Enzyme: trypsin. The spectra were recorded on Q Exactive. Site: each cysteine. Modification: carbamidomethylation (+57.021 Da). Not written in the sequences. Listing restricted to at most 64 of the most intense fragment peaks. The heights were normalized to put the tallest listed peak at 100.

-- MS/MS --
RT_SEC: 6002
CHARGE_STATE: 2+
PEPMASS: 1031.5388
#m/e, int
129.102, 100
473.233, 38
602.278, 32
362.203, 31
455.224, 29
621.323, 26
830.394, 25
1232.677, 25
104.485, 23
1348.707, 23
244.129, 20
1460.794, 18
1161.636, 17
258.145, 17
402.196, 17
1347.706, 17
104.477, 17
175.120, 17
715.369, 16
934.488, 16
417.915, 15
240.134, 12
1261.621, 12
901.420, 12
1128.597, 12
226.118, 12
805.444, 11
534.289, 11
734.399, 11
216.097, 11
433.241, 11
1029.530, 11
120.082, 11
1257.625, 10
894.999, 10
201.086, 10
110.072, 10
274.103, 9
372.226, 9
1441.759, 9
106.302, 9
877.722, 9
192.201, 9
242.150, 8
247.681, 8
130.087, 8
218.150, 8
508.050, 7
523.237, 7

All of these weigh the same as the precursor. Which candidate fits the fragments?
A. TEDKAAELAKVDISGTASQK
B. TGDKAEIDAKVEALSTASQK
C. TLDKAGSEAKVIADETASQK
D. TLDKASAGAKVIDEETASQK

TGDKAEIDAKVEALSTASQK, option B.

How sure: 99%
Ion assignments: {"y(1)-H2O": 129.102, "y(1)-NH3": 130.087, "internal AE": 201.086, "internal SQ": 216.097, "internal DK": 244.129, "y(2)-NH3": 258.145, "b(3)": 274.103, "y(3)": 362.203, "b(4)": 402.196, "y(4)": 433.241, "b(5)-H2O": 455.224, "b(5)": 473.233, "y(5)": 534.289, "b(6)": 602.278, "y(6)": 621.323, "b(7)": 715.369, "y(7)": 734.399, "y(8)": 805.444, "b(8)": 830.394, "y(17)²⁺": 894.999, "b(9)": 901.420, "y(9)": 934.488, "b(10)": 1029.530, "b(11)": 1128.597, "y(11)": 1161.636, "y(12)": 1232.677, "b(12)": 1257.625, "y(13)": 1347.706, "y(13) iso1": 1348.707, "b(14)": 1441.759, "y(14)": 1460.794}